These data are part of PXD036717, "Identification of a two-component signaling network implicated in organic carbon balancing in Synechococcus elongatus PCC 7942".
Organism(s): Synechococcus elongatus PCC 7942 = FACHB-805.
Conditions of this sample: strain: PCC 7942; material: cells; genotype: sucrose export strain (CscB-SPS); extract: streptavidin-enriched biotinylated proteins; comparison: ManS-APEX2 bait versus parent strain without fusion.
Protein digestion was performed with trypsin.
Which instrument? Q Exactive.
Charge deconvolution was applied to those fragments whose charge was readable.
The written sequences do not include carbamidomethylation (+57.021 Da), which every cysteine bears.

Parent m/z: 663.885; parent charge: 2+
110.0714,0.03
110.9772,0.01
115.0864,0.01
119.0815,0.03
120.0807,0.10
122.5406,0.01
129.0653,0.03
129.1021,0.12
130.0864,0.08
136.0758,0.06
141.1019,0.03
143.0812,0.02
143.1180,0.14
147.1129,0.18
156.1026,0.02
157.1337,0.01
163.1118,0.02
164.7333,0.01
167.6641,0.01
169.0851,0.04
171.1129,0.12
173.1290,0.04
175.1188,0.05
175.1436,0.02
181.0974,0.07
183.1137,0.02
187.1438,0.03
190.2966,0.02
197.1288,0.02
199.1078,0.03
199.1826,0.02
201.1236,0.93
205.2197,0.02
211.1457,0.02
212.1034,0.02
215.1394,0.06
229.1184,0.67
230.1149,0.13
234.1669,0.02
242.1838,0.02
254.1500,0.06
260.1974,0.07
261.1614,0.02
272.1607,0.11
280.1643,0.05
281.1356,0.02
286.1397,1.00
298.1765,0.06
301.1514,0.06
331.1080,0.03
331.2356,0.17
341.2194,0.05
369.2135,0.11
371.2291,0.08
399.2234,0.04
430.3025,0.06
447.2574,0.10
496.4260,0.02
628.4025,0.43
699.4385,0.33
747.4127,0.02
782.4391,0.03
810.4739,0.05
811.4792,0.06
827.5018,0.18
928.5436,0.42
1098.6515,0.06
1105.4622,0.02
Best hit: DLGLTQAPTVALK, firm
Calculated monoisotopic mass: 1325.7555 Da | Matched intensity: 85% | Neutral mass: 1325.755 Da | Order taken from the database: D1-L2, P8-T9
Ions assigned:
b3 286.14
a2 201.12
b2 229.12
y6 628.40
y9 928.54
y7 699.44
y1 147.11
y8 827.50
y3 331.24
int. LG-CO 143.12
int. TQ 230.11
int. LG 171.11
y1-H2O 129.10
int. GLT 272.16
int. APTV 369.21
y1-NH3 130.09
a4 371.23
int. PT-H2O 181.10
y2 260.20
int. PTV 298.18
int. TQA 301.15
int. LT 215.14
y11 1098.65
y4 430.30
int. GLT-H2O 254.15
y7-H2O 2+ 341.22
int. PTV-H2O 280.16
y8-NH3 810.47
b4 399.22
int. LT-CO 187.14
int. PT 199.11
int. LT-H2O 197.13
int. TQ-H2O 212.10